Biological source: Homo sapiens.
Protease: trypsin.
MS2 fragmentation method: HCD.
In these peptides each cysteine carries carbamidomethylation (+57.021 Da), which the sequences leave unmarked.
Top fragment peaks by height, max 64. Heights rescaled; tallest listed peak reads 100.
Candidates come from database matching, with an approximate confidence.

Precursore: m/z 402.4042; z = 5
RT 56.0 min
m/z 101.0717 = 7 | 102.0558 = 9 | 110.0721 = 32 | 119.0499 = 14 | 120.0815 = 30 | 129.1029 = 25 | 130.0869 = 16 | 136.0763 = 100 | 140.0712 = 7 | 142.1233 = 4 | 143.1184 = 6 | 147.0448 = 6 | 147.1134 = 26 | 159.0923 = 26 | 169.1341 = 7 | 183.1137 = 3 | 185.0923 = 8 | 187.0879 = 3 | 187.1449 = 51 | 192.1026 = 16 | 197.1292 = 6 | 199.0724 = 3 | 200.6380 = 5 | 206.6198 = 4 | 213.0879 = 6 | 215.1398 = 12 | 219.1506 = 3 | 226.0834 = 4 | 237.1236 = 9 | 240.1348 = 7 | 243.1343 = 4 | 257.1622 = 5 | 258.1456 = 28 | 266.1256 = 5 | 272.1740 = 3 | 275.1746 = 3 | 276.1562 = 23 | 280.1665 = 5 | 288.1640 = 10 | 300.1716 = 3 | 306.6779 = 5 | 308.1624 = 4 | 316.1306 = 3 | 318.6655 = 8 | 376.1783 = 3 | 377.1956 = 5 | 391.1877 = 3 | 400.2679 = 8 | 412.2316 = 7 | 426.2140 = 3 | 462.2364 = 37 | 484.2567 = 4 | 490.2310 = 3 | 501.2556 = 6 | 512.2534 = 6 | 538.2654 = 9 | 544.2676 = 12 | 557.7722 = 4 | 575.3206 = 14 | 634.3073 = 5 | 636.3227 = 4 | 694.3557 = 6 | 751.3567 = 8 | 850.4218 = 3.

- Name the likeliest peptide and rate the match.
    YTIENPRHFVDSHHQK | 99%

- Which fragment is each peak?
  immonium Q (101.07) | immonium E (102.06) | immonium H (110.07) | immonium F (120.08) | y1-H2O (129.10) | y1-NH3 (130.09) | immonium Y (136.08) | y1 (147.11) | TI-CO internal (187.14) | TI-H2O internal (197.13) | y3²⁺ (206.62) | TI internal (215.14) | a2 (237.12) | IE internal (243.13) | y2-H2O (257.16) | y2-NH3 (258.15) | HQ internal (266.13) | y2 (275.17) | y5²⁺ (318.67) | y6²⁺ (376.18) | y3 (412.23) | y12³⁺ (501.26) | y13³⁺ (544.27) | y5 (636.32) | y11²⁺ (694.36) | y6 (751.36) | y7 (850.42)

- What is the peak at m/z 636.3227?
  Peak at m/z 636.3227, assigned y5: the last 5 residues (SHHQK), charge 1+.